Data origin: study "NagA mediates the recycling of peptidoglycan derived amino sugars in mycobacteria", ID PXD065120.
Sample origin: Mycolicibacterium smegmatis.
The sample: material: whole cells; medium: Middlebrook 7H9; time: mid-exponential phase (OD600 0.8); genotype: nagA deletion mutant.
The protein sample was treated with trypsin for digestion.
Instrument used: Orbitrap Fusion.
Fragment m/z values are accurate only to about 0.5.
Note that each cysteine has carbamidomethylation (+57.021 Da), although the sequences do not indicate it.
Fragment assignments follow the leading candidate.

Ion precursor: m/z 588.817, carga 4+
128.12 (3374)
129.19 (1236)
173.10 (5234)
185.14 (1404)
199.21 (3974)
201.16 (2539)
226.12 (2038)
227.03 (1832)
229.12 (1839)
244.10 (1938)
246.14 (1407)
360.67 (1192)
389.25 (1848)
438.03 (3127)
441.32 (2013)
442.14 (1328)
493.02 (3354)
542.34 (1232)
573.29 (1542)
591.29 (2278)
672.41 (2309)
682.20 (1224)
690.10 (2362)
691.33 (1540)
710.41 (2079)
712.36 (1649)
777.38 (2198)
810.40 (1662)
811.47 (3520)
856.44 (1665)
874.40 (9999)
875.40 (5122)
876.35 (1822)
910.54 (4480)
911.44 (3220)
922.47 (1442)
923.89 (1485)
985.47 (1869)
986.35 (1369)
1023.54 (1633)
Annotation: y(8) (874.40) | a(2) (173.10) | y(8) M+1 (875.40) | b(8) (910.54) | b(7) (811.47) | b(8) M+1 (911.44) | y(8)^2 (438.03) | b(2) (201.16) | y(12)^2 or y(6)-18 (672.41) | y(5) (591.29) | y(7) (777.38) | y(9)-17 (985.47) | y(3) (389.25) | y(8)-18 (856.44) | y(5)-18 (573.29) | y(9)-17 M+1 (986.35)
Matches:
1. VTGFYKDVVLLDQPSVSDNKK (prob. 90%)
Mods: none; Molecular formula: C106H170N26O34; Calculated monoisotopic mass: 2351.2373 Da; Backbone bonds with an ion: 7 of 20; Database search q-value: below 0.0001; Protein match: Elongation factor Ts (tsf, A0QVB9); Order not shown by the fragments: V1-T2, G3-D7, V9-Q13, S15-V16, S17-D18, N19-K21